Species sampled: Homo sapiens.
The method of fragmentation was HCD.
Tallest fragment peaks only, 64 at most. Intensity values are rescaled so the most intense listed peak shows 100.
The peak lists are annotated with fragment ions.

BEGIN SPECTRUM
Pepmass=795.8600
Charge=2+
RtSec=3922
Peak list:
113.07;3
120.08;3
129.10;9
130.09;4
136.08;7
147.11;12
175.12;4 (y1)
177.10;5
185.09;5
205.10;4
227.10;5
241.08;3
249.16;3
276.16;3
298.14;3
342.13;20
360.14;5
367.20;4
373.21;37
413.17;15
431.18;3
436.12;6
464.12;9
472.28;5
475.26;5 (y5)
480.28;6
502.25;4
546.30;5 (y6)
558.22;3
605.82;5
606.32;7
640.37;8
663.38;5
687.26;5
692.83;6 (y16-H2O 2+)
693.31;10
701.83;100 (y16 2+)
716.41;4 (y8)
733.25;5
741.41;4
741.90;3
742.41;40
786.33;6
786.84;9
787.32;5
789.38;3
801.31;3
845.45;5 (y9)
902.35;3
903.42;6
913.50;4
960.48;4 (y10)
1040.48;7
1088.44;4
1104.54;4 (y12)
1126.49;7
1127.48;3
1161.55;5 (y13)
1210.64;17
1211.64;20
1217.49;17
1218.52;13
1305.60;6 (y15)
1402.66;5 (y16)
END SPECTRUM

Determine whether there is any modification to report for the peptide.
No, nothing to report.

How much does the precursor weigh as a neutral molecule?
1589.705 Da, i.e. (m/z − 1.00728) × 2.

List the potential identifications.
GMPSGGGSDEGLASAAAR
Estimated probability: 99%